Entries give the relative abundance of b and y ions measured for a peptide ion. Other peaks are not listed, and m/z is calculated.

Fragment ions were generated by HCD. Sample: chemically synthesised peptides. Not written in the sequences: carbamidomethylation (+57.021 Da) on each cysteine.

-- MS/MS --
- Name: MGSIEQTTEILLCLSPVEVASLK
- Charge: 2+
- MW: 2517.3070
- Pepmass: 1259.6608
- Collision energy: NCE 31
147.113 (rel. 13) [y1]
189.069 (rel. 5) [b2]
260.197 (rel. 7) [y2]
276.101 (rel. 22) [b3]
347.229 (rel. 26) [y3]
389.185 (rel. 7) [b4]
418.266 (rel. 39) [y4]
517.334 (rel. 27) [y5]
518.228 (rel. 12) [b5]
646.377 (rel. 25) [y6]
658.368 (rel. 2) [y12++]
745.445 (rel. 2) [y7]
747.334 (rel. 9) [b7]
842.498 (rel. 100) [y8]
848.382 (rel. 4) [b8]
929.530 (rel. 59) [y9]
977.424 (rel. 15) [b9]
1042.614 (rel. 30) [y10]
1090.509 (rel. 11) [b10]
1202.645 (rel. 54) [y11]
1315.729 (rel. 46) [y12]
1428.813 (rel. 49) [y13]
1541.897 (rel. 18) [y14]
1670.940 (rel. 8) [y15]
1771.987 (rel. 12) [y16]
1873.035 (rel. 9) [y17]

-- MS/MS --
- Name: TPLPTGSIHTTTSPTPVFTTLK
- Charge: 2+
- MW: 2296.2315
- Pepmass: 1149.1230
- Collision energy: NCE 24
147.113 (rel. 2) [y1]
199.108 (rel. 4) [b2]
260.197 (rel. 2) [y2]
312.192 (rel. 6) [b3]
361.245 (rel. 6) [y3]
409.245 (rel. 2) [b4]
462.292 (rel. 10) [y4]
510.292 (rel. 1) [b5]
567.314 (rel. 3) [b6]
609.361 (rel. 11) [y5]
654.346 (rel. 4) [b7]
746.886 (rel. 1) [b15++]
765.912 (rel. 4) [y14++]
767.430 (rel. 17) [b8]
795.412 (rel. 2) [b16++]
805.482 (rel. 15) [y7]
844.946 (rel. 6) [b17++]
865.970 (rel. 1) [y16++]
894.481 (rel. 5) [y17++]
904.489 (rel. 16) [b9]
918.481 (rel. 8) [b18++]
969.004 (rel. 4) [b19++]
993.531 (rel. 100) [y19++]
1003.582 (rel. 17) [y9]
1005.536 (rel. 13) [b10]
1019.528 (rel. 7) [b20++]
1050.073 (rel. 34) [y20++]
1076.070 (rel. 11) [b21++]
1090.614 (rel. 10) [y10]
1098.599 (rel. 12) [y21++]
1106.584 (rel. 8) [b11]
1191.662 (rel. 8) [y11]
1207.632 (rel. 8) [b12]
1292.710 (rel. 14) [y12]
1294.664 (rel. 12) [b13]
1393.757 (rel. 16) [y13]
1492.764 (rel. 10) [b15]
1530.816 (rel. 26) [y14]
1643.900 (rel. 4) [y15]
1688.885 (rel. 8) [b17]
1787.954 (rel. 2) [y17]
1835.954 (rel. 3) [b18]
1889.001 (rel. 2) [y18]
1937.001 (rel. 2) [b19]
1986.054 (rel. 6) [y19]

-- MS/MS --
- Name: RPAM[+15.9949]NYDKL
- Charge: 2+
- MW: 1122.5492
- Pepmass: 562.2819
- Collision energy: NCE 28
132.102 (rel. 5) [y1]
254.161 (rel. 8) [b2]
260.197 (rel. 26) [y2]
325.198 (rel. 4) [b3]
375.224 (rel. 4) [y3]
472.234 (rel. 5) [b4]
496.735 (rel. 8) [b8++]
586.277 (rel. 15) [b5]
749.340 (rel. 30) [b6]
864.367 (rel. 100) [b7]
992.462 (rel. 8) [b8]

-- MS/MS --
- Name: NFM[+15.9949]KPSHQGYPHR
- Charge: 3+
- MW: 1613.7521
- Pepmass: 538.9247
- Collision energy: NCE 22
175.119 (rel. 11) [y1]
262.119 (rel. 20) [b2]
379.191 (rel. 24) [y6++]
409.154 (rel. 9) [b3]
409.231 (rel. 25) [y3]
429.700 (rel. 23) [b7++]
491.236 (rel. 5) [y8++]
493.729 (rel. 35) [b8++]
522.240 (rel. 5) [b9++]
539.763 (rel. 57) [y9++]
572.294 (rel. 6) [y4]
603.810 (rel. 44) [y10++]
629.315 (rel. 43) [y5]
677.328 (rel. 100) [y11++]
720.828 (rel. 15) [b12++]
721.334 (rel. 9) [b6]
750.862 (rel. 6) [y12++]
757.374 (rel. 14) [y6]
858.393 (rel. 14) [b7]

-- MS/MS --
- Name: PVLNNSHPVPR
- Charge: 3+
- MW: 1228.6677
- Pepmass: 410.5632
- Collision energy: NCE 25
175.119 (rel. 10) [y1]
186.124 (rel. 6) [y3++]
197.128 (rel. 24) [b2]
234.650 (rel. 10) [y4++]
272.172 (rel. 10) [y2]
303.180 (rel. 3) [y5++]
310.213 (rel. 3) [b3]
381.698 (rel. 8) [b7++]
403.717 (rel. 5) [y7++]
430.225 (rel. 2) [b8++]
460.738 (rel. 23) [y8++]
468.293 (rel. 54) [y4]
517.281 (rel. 100) [y9++]
566.815 (rel. 69) [y10++]
605.352 (rel. 4) [y5]
625.330 (rel. 4) [b6]
762.389 (rel. 5) [b7]
806.427 (rel. 3) [y7]

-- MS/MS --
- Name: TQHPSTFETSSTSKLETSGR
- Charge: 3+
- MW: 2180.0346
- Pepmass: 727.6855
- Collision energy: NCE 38
175.119 (rel. 54) [y1]
230.114 (rel. 25) [b2]
232.140 (rel. 6) [y2]
319.172 (rel. 12) [y3]
367.172 (rel. 81) [b3]
395.725 (rel. 6) [y7++]
420.220 (rel. 46) [y4]
549.263 (rel. 64) [y5]
627.320 (rel. 13) [y12++]
662.347 (rel. 100) [y6]
691.842 (rel. 6) [y13++]
765.376 (rel. 15) [y14++]
790.442 (rel. 36) [y7]
799.373 (rel. 6) [b7]
815.900 (rel. 15) [y15++]
859.416 (rel. 19) [y16++]
877.474 (rel. 54) [y8]
907.942 (rel. 29) [y17++]
928.416 (rel. 7) [b8]
978.521 (rel. 27) [y9]
1065.553 (rel. 42) [y10]
1152.585 (rel. 48) [y11]
1253.633 (rel. 37) [y12]
1382.676 (rel. 24) [y13]

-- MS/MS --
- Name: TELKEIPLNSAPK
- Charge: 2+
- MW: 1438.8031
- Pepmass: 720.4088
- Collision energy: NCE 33
147.113 (rel. 6) [y1]
231.098 (rel. 64) [b2]
244.166 (rel. 64) [y2]
315.203 (rel. 8) [y3]
344.182 (rel. 12) [b3]
402.235 (rel. 9) [y4]
406.232 (rel. 2) [b7++]
472.277 (rel. 6) [b4]
516.278 (rel. 6) [y5]
548.822 (rel. 18) [y10++]
563.311 (rel. 2) [b10++]
601.319 (rel. 30) [b5]
605.364 (rel. 13) [y11++]
629.362 (rel. 2) [y6]
669.885 (rel. 2) [y12++]
714.403 (rel. 22) [b6]
726.414 (rel. 100) [y7]
839.499 (rel. 34) [y8]
924.540 (rel. 5) [b8]
968.541 (rel. 56) [y9]
1038.583 (rel. 1) [b9]
1096.636 (rel. 23) [y10]
1196.652 (rel. 6) [b11]
1209.720 (rel. 7) [y11]

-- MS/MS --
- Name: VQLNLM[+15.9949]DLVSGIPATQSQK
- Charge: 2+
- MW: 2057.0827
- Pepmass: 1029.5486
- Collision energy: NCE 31
228.134 (rel. 31) [b2]
341.218 (rel. 8) [b3]
362.203 (rel. 8) [y3]
455.261 (rel. 4) [b4]
490.262 (rel. 5) [y4]
568.345 (rel. 5) [b5]
591.310 (rel. 12) [y5]
662.347 (rel. 3) [y6]
759.400 (rel. 100) [y7]
830.408 (rel. 4) [b7]
872.484 (rel. 4) [y8]
929.505 (rel. 13) [y9]
943.492 (rel. 2) [b8]
1016.537 (rel. 37) [y10]
1042.560 (rel. 3) [b9]
1115.605 (rel. 16) [y11]
1228.690 (rel. 6) [y12]
1343.717 (rel. 8) [y13]
1490.752 (rel. 4) [y14]

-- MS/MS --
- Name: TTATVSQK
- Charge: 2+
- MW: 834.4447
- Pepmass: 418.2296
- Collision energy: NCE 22
147.113 (rel. 8) [y1]
203.103 (rel. 41) [b2]
275.171 (rel. 2) [y2]
317.182 (rel. 1) [y6++]
362.203 (rel. 10) [y3]
367.706 (rel. 5) [y7++]
461.272 (rel. 8) [y4]
561.288 (rel. 1) [b6]
562.320 (rel. 23) [y5]
633.357 (rel. 100) [y6]
734.404 (rel. 14) [y7]

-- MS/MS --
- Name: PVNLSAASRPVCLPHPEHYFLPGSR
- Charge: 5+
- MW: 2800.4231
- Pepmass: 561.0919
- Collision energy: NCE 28
175.119 (rel. 2) [y1]
197.128 (rel. 14) [b2]
208.616 (rel. 27) [y4++]
262.151 (rel. 1) [y2]
265.158 (rel. 3) [y5++]
311.171 (rel. 8) [b3]
319.172 (rel. 7) [y3]
416.225 (rel. 100) [y4]
420.224 (rel. 1) [y7++]
424.255 (rel. 4) [b4]
448.751 (rel. 1) [b9++]
479.574 (rel. 1) [y12+++]
488.754 (rel. 2) [y8++]
497.277 (rel. 1) [b10++]
511.287 (rel. 2) [b5]
529.309 (rel. 17) [y5]
533.952 (rel. 2) [b15+++]
546.812 (rel. 1) [b11++]
553.275 (rel. 1) [y9++]
582.325 (rel. 1) [b6]
601.801 (rel. 6) [y10++]
609.317 (rel. 2) [b17+++]
626.827 (rel. 2) [b12++]
635.986 (rel. 1) [y16+++]
655.004 (rel. 38) [b18+++]
670.331 (rel. 1) [y11++]
676.378 (rel. 8) [y6]
683.369 (rel. 2) [b13++]
709.358 (rel. 22) [b19+++]
717.030 (rel. 1) [y18+++]
718.857 (rel. 2) [y12++]
731.895 (rel. 1) [b14++]
740.709 (rel. 4) [y19+++]
758.381 (rel. 12) [b20+++]
764.388 (rel. 8) [y20+++]
775.399 (rel. 2) [y13++]
793.399 (rel. 25) [y21+++]
796.076 (rel. 2) [b21+++]
800.425 (rel. 2) [b15++]
831.094 (rel. 5) [y22+++]
839.441 (rel. 1) [y7]
869.108 (rel. 1) [y23+++]
913.473 (rel. 1) [b17++]
982.002 (rel. 3) [b18++]
1063.534 (rel. 1) [b19++]
1137.068 (rel. 1) [b20++]
1202.595 (rel. 1) [y10]

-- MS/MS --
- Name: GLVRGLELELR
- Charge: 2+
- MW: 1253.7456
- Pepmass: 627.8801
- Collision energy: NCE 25
171.113 (rel. 2) [b2]
175.119 (rel. 17) [y1]
270.181 (rel. 2) [b3]
288.203 (rel. 100) [y2]
426.282 (rel. 8) [b4]
530.330 (rel. 18) [y4]
725.430 (rel. 18) [b7]
829.478 (rel. 14) [y7]
838.515 (rel. 3) [b8]
967.557 (rel. 95) [b9]
1080.641 (rel. 12) [b10]

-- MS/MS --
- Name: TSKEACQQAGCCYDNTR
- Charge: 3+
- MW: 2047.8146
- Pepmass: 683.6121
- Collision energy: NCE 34
175.119 (rel. 14) [y1]
189.087 (rel. 14) [b2]
259.134 (rel. 2) [b5++]
276.167 (rel. 9) [y2]
317.182 (rel. 4) [b3]
339.150 (rel. 6) [b6++]
390.210 (rel. 52) [y3]
403.179 (rel. 17) [b7++]
414.669 (rel. 5) [y6++]
446.225 (rel. 9) [b4]
467.208 (rel. 8) [b8++]
494.684 (rel. 8) [y7++]
502.727 (rel. 2) [b9++]
505.237 (rel. 37) [y4]
517.262 (rel. 15) [b5]
523.195 (rel. 2) [y8++]
668.300 (rel. 56) [y5]
677.292 (rel. 18) [b6]
805.351 (rel. 14) [b7]
828.331 (rel. 70) [y6]
930.875 (rel. 3) [y15++]
933.409 (rel. 6) [b8]
974.391 (rel. 1) [y16++]
988.361 (rel. 31) [y7]
1004.447 (rel. 3) [b9]
1045.383 (rel. 100) [y8]
1061.468 (rel. 2) [b10]
1116.420 (rel. 51) [y9]
1221.499 (rel. 1) [b11]
1244.478 (rel. 7) [y10]
1372.537 (rel. 1) [y11]